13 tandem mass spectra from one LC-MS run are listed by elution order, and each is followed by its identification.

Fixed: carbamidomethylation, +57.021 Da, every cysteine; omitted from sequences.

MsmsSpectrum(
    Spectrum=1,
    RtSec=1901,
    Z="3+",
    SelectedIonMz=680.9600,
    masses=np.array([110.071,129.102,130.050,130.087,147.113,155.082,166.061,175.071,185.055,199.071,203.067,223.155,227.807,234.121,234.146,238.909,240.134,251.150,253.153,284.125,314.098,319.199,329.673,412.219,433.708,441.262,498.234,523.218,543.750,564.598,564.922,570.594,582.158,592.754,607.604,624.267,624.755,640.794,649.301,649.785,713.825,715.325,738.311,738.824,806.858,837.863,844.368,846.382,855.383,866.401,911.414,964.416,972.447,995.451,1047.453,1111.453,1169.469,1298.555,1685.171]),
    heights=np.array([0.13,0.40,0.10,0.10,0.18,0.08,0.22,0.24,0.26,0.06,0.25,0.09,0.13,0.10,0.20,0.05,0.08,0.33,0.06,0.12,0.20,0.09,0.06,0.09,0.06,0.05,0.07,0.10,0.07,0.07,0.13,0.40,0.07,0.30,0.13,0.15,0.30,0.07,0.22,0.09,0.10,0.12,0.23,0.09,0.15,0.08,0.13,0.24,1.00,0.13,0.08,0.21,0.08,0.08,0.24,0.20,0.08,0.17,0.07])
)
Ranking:
* DSEPGEKSSEEKNTCESK | 99%
Mass error: -0.4 ppm
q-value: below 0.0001
From protein: Swi5-dependent recombination DNA repair protein 1 homolog (Sfr1, Q8BP27)
Residues whose order the peaks leave open: D1-S2, G5-E6, S8-E10, C15-E16
Fragment matches: 147.11 -> y1, 234.15 -> y2, 523.22 -> y4, 624.27 -> y5, 738.31 -> y6, 866.40 -> y7, 433.71 -> y7^2+, 995.45 -> y8, 498.23 -> y8^2+, 1298.56 -> y11, 649.79 -> y11^2+, 713.83 -> y12^2+, 806.86 -> y14^2+, 855.38 -> y15^2+, 570.59 -> y15^3+, 203.07 -> b2, 129.10 -> y1-H2O, 130.09 -> y1-NH3, 846.38 -> y15-H2O^2+, 185.06 -> b2-H2O, 314.10 -> b3-H2O, 175.07 -> a2, 155.08 -> int. PG, 284.13 -> int. EPG, 412.22 -> int. PGEK

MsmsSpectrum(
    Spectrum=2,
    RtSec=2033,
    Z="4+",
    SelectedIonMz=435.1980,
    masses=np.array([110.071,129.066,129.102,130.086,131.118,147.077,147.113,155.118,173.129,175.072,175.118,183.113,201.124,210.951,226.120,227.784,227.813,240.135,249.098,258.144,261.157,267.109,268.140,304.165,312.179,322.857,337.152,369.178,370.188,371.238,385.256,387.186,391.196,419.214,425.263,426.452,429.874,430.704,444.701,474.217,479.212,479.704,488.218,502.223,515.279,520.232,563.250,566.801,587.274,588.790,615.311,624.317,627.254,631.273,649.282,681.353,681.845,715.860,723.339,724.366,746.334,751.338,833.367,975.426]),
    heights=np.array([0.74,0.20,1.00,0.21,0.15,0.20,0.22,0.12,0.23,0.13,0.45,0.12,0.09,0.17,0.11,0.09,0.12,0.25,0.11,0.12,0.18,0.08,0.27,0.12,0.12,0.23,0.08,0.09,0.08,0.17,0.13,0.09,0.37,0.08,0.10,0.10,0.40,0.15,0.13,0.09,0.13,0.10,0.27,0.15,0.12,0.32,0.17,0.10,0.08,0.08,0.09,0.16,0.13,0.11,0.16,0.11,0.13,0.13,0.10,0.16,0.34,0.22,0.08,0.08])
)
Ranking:
* QRPQEEHSPEESER | 99%
Mass error: -4.9 ppm
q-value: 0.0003
From protein: Large ribosomal subunit protein mL40 (Mrpl40, Q9Z2Q5)
Residues whose order the peaks leave open: Q1-H7
Fragment matches: 175.12 -> y1, 304.17 -> y2, 391.20 -> y3, 520.23 -> y4, 649.28 -> y5, 746.33 -> y6, 833.37 -> y7, 502.22 -> y4-H2O, 631.27 -> y5-H2O, 268.14 -> b2-NH3, 751.34 -> b6-NH3, 444.70 -> b7-NH3^2+, 975.43 -> b8-NH3, 488.22 -> b8-NH3^2+, 430.70 -> parent-H2O^4+, 110.07 -> imm H

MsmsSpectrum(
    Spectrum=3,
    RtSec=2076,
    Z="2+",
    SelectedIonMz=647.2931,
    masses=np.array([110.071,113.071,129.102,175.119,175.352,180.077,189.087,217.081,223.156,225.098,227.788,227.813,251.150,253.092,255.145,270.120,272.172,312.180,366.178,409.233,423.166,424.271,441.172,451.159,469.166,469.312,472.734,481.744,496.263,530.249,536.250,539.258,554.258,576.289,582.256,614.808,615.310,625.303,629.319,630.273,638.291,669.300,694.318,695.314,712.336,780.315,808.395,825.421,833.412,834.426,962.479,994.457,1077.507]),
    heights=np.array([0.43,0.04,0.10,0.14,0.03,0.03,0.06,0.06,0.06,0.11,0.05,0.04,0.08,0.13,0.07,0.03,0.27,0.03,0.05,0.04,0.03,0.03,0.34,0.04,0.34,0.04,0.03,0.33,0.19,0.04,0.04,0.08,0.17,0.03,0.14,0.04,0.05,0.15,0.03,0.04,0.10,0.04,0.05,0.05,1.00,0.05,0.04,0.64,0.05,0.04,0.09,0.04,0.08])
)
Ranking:
* SEDHLSESHPR | 99%
Mass error: -2.2 ppm
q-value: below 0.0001
From protein: Zinc finger transcription factor Trps1 (Trps1, Q925H1)
Residues whose order the peaks leave open: S1-E2
Fragment matches: 175.12 -> y1, 272.17 -> y2, 409.23 -> y3, 496.26 -> y4, 625.30 -> y5, 712.34 -> y6, 825.42 -> y7, 962.48 -> y8, 481.74 -> y8^2+, 1077.51 -> y9, 539.26 -> y9^2+, 217.08 -> b2, 469.17 -> b4, 582.26 -> b5, 255.15 -> y2-NH3, 695.31 -> y6-NH3, 808.40 -> y7-NH3, 472.73 -> y8-H2O^2+, 530.25 -> y9-H2O^2+, 451.16 -> b4-H2O, 780.32 -> b7-H2O, 189.09 -> a2, 441.17 -> a4, 554.26 -> a5, 638.29 -> parent-H2O^2+, 223.16 -> int. HL-CO, 225.10 -> int. SH, 251.15 -> int. HL, 253.09 -> int. DH, 366.18 -> int. DHL, 110.07 -> imm H

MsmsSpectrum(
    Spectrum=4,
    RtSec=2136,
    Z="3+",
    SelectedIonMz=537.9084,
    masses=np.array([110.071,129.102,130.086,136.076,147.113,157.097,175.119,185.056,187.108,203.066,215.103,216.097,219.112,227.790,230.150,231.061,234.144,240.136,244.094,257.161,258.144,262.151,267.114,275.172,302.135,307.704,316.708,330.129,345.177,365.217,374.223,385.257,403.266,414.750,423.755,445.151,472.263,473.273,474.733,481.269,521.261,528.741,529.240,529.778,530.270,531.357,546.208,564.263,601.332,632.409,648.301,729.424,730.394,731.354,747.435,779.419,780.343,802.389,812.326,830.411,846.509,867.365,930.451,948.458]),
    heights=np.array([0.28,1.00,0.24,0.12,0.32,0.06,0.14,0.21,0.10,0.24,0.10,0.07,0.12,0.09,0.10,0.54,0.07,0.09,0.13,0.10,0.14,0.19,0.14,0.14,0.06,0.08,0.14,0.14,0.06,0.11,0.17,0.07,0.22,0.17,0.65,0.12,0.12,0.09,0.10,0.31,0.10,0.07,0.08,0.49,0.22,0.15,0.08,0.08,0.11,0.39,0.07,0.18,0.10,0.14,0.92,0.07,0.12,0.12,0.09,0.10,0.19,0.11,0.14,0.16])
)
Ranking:
* TKEMASPSSESNESK | 90%
Mass error: -3.7 ppm
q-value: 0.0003
From protein: SEC23-interacting protein (Sec23ip, Q6NZC7)
Residues whose order the peaks leave open: T1-K2, E3-S6, S9-E10, S11-E13
Fragment matches: 147.11 -> y1, 234.14 -> y2, 564.26 -> y5, 780.34 -> y7, 867.37 -> y8, 230.15 -> b2, 648.30 -> b6, 129.10 -> y1-H2O, 130.09 -> y1-NH3, 345.18 -> y3-H2O

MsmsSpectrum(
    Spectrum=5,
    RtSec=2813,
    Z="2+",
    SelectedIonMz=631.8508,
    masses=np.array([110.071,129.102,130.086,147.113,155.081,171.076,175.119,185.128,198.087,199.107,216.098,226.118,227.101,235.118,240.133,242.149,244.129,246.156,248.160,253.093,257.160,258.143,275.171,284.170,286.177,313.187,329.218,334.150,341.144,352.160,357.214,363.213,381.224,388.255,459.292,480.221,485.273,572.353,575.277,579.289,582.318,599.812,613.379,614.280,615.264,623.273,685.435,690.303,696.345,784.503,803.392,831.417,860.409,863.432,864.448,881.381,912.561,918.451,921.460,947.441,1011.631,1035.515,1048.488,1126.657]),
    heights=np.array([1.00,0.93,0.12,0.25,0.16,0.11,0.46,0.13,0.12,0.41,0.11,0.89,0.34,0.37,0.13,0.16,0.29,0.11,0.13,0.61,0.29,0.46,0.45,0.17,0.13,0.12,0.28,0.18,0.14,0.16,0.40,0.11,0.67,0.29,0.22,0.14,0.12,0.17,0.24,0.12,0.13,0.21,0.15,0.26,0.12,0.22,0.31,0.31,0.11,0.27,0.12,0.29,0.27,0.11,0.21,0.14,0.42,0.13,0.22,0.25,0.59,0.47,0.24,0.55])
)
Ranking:
* VKAENISVSTSK | 90%
Mass error: -0.6 ppm
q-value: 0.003
From protein: PHD finger protein 3 (Phf3, B2RQG2)
Residues whose order the peaks leave open: A3-S11
Fragment matches: 147.11 -> y1, 1035.52 -> y10, 582.32 -> y11^2+, 129.10 -> y1-H2O, 130.09 -> y1-NH3
Probably mixed in: HDVQVLTAKPR, charge 2, m/z 632.36; its peaks: 175.12 -> y1, 253.09 -> b2, 352.16 -> b3, 480.22 -> b4, 572.35 -> y5, 579.29 -> b5, 685.44 -> y6, 784.50 -> y7, 912.56 -> y8, 1011.63 -> y9, 1126.66 -> y10

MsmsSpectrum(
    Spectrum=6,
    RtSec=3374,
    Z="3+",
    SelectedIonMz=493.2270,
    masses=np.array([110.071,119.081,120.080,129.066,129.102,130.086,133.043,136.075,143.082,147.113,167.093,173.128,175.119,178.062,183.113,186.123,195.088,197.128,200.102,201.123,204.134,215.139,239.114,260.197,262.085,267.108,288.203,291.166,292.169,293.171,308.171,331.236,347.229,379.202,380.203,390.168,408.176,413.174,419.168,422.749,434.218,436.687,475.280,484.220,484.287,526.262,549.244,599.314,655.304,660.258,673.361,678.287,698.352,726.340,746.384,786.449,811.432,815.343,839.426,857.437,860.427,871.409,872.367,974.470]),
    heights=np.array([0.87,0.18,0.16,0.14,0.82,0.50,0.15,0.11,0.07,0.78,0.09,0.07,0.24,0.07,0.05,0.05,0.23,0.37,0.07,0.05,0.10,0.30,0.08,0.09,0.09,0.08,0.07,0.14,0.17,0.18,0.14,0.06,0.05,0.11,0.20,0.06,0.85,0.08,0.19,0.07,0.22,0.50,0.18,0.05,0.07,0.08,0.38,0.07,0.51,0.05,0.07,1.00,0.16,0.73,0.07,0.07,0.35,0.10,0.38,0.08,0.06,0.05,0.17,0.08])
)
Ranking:
* EITCNNFDHTVK | 99%
Mass error: -5.1 ppm
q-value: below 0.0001
From protein: Structural maintenance of chromosomes flexible hinge domain-containing protein 1 (Smchd1, Q6P5D8)
Residues whose order the peaks leave open: E1-C4, T10-V11
Fragment matches: 147.11 -> y1, 347.23 -> y3, 484.29 -> y4, 599.31 -> y5, 746.38 -> y6, 860.43 -> y7, 974.47 -> y8, 129.10 -> y1-H2O, 130.09 -> y1-NH3, 215.14 -> a2, 110.07 -> imm H, 120.08 -> imm F, 133.04 -> imm C(cam)

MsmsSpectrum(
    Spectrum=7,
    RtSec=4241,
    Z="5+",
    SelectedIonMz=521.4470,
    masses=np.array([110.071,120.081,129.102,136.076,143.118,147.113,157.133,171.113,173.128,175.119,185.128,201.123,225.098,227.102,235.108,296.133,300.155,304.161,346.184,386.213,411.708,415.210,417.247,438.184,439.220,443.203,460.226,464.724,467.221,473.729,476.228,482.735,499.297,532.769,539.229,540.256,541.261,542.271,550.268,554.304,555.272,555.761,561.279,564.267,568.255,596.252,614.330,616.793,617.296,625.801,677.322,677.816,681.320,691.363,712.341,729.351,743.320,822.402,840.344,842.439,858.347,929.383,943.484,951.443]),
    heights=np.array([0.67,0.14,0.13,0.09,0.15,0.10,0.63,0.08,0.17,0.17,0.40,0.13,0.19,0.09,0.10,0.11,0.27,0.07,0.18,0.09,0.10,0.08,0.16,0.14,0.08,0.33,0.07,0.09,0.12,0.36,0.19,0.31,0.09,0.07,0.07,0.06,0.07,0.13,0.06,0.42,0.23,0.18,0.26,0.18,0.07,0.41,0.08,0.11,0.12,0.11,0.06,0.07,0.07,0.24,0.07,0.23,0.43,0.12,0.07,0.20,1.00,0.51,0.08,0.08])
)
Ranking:
* HSAFVPTHSYPEEGLEMHHLER | 99%
Mass error: -1.4 ppm
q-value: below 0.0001
From protein: Insulin receptor substrate 1 (Irs1, P35569)
Residues whose order the peaks leave open: H1-S2, P6-H8, P11-E12
Fragment matches: 175.12 -> y1, 304.16 -> y2, 417.25 -> y3, 554.30 -> y4, 691.36 -> y5, 346.18 -> y5^2+, 822.40 -> y6, 411.71 -> y6^2+, 951.44 -> y7, 476.23 -> y7^2+, 532.77 -> y8^2+, 561.28 -> y9^2+, 625.80 -> y10^2+, 225.10 -> b2, 296.13 -> b3, 443.20 -> b4, 542.27 -> b5, 439.22 -> b8^2+, 482.74 -> b9^2+, 564.27 -> b10^2+, 467.22 -> y7-H2O^2+, 616.79 -> y10-H2O^2+, 681.32 -> y11-H2O^2+, 473.73 -> b9-H2O^2+, 415.21 -> a4, 143.12 -> int. GL-CO, 171.11 -> int. GL, 227.10 -> int. PE, 300.16 -> int. EGL, 110.07 -> imm H, 120.08 -> imm F, 136.08 -> imm Y, 617.30 -> y10-H2O^2+ isotope
Probably mixed in: VTIDDLPNR, charge 2, m/z 521.78; its peaks: 201.12 -> b2, 386.21 -> y3, 499.30 -> y4, 729.35 -> y6, 842.44 -> y7, 943.48 -> y8

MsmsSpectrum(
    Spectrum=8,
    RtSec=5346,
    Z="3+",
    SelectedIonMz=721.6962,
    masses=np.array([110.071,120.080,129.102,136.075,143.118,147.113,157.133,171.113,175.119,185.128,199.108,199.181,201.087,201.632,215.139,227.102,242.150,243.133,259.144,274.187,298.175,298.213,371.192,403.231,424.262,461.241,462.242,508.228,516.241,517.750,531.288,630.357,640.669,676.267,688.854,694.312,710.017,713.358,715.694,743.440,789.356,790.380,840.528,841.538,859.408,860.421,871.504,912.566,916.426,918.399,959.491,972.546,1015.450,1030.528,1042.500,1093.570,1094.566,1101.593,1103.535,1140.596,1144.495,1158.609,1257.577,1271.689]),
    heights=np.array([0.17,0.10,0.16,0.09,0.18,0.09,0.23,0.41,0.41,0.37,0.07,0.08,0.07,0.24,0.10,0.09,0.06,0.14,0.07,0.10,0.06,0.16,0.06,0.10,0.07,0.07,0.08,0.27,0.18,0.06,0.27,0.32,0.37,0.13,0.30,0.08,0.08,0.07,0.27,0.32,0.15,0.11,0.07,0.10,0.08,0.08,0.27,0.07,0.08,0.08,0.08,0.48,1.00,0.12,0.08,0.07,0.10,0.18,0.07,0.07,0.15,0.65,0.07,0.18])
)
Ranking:
* QDALREFVAVTGTEEDRAR | 99%
Mass error: -2.2 ppm
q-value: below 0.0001
From protein: NSFL1 cofactor p47 (Nsfl1c, Q9CZ44)
Residues whose order the peaks leave open: Q1-D2, A3-R5, T11-E15, R17-A18
Fragment matches: 175.12 -> y1, 201.63 -> y3^2+, 259.14 -> y4^2+, 517.75 -> y9^2+, 790.38 -> y14^2+, 640.67 -> y17^3+, 713.36 -> b6, 860.42 -> b7, 959.49 -> b8, 1030.53 -> b9, 715.69 -> parent-H2O^3+, 120.08 -> imm F
Probably mixed in: VALGETQLVQEVR, charge 2, m/z 721.40; its peaks: 171.11 -> b2, 274.19 -> y2, 403.23 -> y3, 531.29 -> y4, 630.36 -> y5, 743.44 -> y6, 972.55 -> y8, 1101.59 -> y9, 1158.61 -> y10, 1271.69 -> y11

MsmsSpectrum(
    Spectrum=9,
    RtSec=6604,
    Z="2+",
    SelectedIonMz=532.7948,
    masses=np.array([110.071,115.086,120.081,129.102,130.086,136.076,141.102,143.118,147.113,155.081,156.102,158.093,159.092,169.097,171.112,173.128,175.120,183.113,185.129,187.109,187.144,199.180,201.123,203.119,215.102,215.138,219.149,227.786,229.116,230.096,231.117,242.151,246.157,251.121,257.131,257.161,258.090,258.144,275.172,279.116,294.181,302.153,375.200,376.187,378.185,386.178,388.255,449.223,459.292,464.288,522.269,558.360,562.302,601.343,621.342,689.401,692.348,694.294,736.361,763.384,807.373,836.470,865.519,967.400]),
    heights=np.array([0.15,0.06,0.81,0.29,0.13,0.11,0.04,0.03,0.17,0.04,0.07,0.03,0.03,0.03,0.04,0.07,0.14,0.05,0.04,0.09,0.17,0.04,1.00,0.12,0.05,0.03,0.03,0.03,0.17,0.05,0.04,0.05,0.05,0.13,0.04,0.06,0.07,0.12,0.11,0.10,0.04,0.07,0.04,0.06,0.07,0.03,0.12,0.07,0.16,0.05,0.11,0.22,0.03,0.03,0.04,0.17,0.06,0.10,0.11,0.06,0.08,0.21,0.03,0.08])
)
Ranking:
* DIFMVALQK | 99%
Mass error: +1.4 ppm
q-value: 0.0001
From protein: Proteasome activator complex subunit 4 (Psme4, Q5SSW2)
Residues whose order the peaks leave open: D1-I2
Fragment matches: 147.11 -> y1, 275.17 -> y2, 388.26 -> y3, 459.29 -> y4, 558.36 -> y5, 689.40 -> y6, 836.47 -> y7, 229.12 -> b2, 376.19 -> b3, 129.10 -> y1-H2O, 130.09 -> y1-NH3, 257.16 -> y2-H2O, 258.14 -> y2-NH3, 201.12 -> a2, 143.12 -> int. VA-CO, 171.11 -> int. VA, 185.13 -> int. AL, 203.12 -> int. MV-CO, 231.12 -> int. MV, 242.15 -> int. LQ, 251.12 -> int. FM-CO, 279.12 -> int. FM, 302.15 -> int. MVA, 378.19 -> int. FMV, 449.22 -> int. FMVA, 120.08 -> imm F

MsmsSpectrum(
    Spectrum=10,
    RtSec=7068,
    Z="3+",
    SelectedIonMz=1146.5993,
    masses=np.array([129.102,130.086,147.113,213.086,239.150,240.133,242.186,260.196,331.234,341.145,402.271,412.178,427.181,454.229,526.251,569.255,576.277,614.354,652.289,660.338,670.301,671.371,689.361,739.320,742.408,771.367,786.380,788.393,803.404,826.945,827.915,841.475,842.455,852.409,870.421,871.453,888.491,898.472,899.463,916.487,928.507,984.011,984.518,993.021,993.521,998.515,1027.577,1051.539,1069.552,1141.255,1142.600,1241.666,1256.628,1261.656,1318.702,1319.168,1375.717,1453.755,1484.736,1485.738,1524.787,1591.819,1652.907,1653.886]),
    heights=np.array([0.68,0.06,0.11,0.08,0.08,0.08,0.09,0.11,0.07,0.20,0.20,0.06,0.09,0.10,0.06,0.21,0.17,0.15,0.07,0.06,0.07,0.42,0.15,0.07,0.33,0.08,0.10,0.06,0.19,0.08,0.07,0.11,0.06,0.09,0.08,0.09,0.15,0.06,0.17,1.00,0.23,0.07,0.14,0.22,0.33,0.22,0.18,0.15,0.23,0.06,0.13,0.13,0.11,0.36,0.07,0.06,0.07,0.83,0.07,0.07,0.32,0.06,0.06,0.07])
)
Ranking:
* KQGFDLNIPGGEIDTSLKAPDVDVSVAGPDAALK | 99%
Mass error: +1.0 ppm
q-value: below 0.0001
From protein: AHNAK nucleoprotein (Ahnak, E9Q616)
Residues whose order the peaks leave open: K1-D5, P9-E12, I13-D14, T15-L17, P20-D21, P29-D30
Fragment matches: 147.11 -> y1, 260.20 -> y2, 331.23 -> y3, 402.27 -> y4, 614.35 -> y6, 671.37 -> y7, 742.41 -> y8, 841.48 -> y9, 928.51 -> y10, 1027.58 -> y11, 1142.60 -> y12, 1241.67 -> y13, 1453.76 -> y15, 1524.79 -> y16, 826.95 -> y17^2+, 1261.66 -> y26^2+, 576.28 -> b5, 689.36 -> b6, 803.40 -> b7, 916.49 -> b8, 1256.63 -> b12, 1484.74 -> b14, 993.02 -> b19^2+, 129.10 -> y1-H2O, 130.09 -> y1-NH3, 242.19 -> y2-H2O, 239.15 -> b2-H2O, 240.13 -> b2-NH3, 786.38 -> b7-NH3, 898.47 -> b8-H2O, 899.46 -> b8-NH3, 984.01 -> b19-H2O^2+, 888.49 -> a8, 213.09 -> int. PD, 341.15 -> int. PGGE, 427.18 -> int. PDVD, 454.23 -> int. PGGEI, 526.25 -> int. PDVDV, 569.26 -> int. PGGEID, 984.52 -> b19-H2O^2+ isotope, 993.52 -> b19^2+ isotope, 1485.74 -> b14 isotope

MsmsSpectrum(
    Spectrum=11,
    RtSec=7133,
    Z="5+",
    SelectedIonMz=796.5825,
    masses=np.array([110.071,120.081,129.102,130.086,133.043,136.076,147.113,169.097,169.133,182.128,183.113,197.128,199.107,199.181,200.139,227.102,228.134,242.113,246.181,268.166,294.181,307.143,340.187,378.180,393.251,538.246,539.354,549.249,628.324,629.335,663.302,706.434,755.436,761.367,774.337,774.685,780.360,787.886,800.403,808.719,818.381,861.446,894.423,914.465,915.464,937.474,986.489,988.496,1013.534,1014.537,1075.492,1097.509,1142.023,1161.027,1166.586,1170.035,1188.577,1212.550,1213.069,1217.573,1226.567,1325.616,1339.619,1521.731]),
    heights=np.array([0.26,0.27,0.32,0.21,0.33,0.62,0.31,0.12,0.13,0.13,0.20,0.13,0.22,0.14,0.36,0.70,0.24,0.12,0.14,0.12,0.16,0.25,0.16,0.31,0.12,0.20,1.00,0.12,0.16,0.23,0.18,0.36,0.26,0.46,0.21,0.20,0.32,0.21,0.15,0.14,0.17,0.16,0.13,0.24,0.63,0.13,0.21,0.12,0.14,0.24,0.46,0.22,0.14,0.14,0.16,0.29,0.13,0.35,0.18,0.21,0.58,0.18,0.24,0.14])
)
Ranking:
* EEAEEDPHRVNGEVPHLDLDGLPEIICCSEPPVVK | 90%
Mass error: -0.4 ppm
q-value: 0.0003
From protein: Band 4.1-like protein 2 (Epb41l2, O70318)
Residues whose order the peaks leave open: E1-G21, P23-E24, S29-E30, P31-V33
Fragment matches: 147.11 -> y1, 246.18 -> y2, 539.35 -> y5, 755.44 -> y7, 915.46 -> y8, 1075.49 -> y9, 538.25 -> y9^2+, 1188.58 -> y10, 1170.04 -> b21^2+, 780.36 -> b21^3+, 1226.57 -> b22^2+, 1339.62 -> b24^2+, 129.10 -> y1-H2O, 130.09 -> y1-NH3, 1161.03 -> b21-H2O^2+, 1217.57 -> b22-H2O^2+, 268.17 -> int. GLP, 294.18 -> int. PPV, 340.19 -> int. LPE, 393.25 -> int. PPVV, 110.07 -> imm H, 133.04 -> imm C(cam)

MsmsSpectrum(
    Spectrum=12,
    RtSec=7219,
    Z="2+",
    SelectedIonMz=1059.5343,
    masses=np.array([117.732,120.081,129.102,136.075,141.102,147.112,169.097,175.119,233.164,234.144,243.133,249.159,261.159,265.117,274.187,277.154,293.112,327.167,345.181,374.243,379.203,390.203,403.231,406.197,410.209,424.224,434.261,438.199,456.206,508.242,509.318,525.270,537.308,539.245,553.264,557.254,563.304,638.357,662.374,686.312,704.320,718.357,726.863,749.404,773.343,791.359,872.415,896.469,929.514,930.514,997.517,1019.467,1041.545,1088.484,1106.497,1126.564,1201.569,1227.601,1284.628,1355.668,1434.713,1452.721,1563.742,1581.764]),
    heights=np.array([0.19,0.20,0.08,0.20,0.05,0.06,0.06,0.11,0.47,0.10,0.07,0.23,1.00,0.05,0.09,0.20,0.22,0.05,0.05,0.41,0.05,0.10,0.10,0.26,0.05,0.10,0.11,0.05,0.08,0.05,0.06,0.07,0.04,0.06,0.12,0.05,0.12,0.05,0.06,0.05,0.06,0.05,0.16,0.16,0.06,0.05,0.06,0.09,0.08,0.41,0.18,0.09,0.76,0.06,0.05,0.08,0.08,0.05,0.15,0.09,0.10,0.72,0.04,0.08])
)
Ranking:
* LFLYEPAGTETFSVESISK | 99%
Mass error: -1.3 ppm
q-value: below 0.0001
From protein: N-acyl-aromatic-L-amino acid amidohydrolase (carboxylate-forming) (Acy3, Q91XE4)
Residues whose order the peaks leave open: L1-F2, S16-I17
Fragment matches: 147.11 -> y1, 234.14 -> y2, 434.26 -> y4, 563.30 -> y5, 662.37 -> y6, 749.40 -> y7, 896.47 -> y8, 997.52 -> y9, 1126.56 -> y10, 1227.60 -> y11, 1284.63 -> y12, 1355.67 -> y13, 1452.72 -> y14, 726.86 -> y14^2+, 1581.76 -> y15, 261.16 -> b2, 374.24 -> b3, 537.31 -> b4, 129.10 -> y1-H2O, 1434.71 -> y14-H2O, 718.36 -> y14-NH3^2+, 1563.74 -> y15-H2O, 233.16 -> a2, 141.10 -> int. PA-CO, 169.10 -> int. PA, 249.16 -> int. LY-CO, 265.12 -> int. YE-CO, 277.15 -> int. LY, 293.11 -> int. YE, 327.17 -> int. PAGT, 406.20 -> int. LYE, 424.22 -> int. FLY, 456.21 -> int. PAGTE, 553.26 -> int. FLYE, 557.25 -> int. PAGTET, 120.08 -> imm F, 136.08 -> imm Y

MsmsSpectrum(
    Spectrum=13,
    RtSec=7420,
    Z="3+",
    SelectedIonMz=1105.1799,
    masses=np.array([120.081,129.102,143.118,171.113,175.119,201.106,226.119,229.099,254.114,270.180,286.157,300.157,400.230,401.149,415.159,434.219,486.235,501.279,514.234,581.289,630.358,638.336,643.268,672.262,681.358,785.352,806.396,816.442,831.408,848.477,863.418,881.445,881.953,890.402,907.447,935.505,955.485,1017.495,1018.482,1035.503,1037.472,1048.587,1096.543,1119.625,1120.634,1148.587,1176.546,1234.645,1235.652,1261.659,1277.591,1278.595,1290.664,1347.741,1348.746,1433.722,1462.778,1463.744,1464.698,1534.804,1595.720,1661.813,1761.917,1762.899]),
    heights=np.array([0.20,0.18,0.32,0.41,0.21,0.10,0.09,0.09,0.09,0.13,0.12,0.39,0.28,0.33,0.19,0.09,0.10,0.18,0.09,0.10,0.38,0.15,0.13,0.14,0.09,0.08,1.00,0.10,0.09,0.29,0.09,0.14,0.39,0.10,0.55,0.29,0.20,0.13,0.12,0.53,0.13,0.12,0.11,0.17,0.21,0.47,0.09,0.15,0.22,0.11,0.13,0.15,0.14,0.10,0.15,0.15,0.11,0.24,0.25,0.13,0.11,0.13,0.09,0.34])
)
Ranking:
* IASSSSENNFLSGSPSSPMGDILQTPQFQMR | 90%
Mass error: -6.4 ppm
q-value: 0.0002
From protein: Nuclear mitotic apparatus protein 1 (Numa1, E9Q7G0)
Residues whose order the peaks leave open: I1-S17, P18-M19, G20-D21, P26-Q27, Q29-M30
Fragment matches: 175.12 -> y1, 434.22 -> y3, 581.29 -> y4, 806.40 -> y6, 907.45 -> y7, 1035.50 -> y8, 1148.59 -> y9, 1261.66 -> y10, 1433.72 -> y12, 1661.81 -> y14, 831.41 -> y14^2+, 1017.50 -> y8-H2O, 1018.48 -> y8-NH3, 401.15 -> int. PMGD, 514.23 -> int. PMGDI, 120.08 -> imm F

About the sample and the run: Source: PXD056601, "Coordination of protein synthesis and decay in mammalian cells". In terms of species, the sample is from Mus musculus. The study asks how changes in global protein synthesis rates alter protein degradation and dilution rates in mammalian cells. It combines live-cell imaging and modelling with label-free proteomics of mouse fibroblasts (NIH/3T3) and mouse embryonic stem cells (CGR8) treated with cycloheximide or DMSO vehicle. The peptides result from digestion with trypsin. Spectra from Orbitrap Exploris 480, fragmentation method HCD.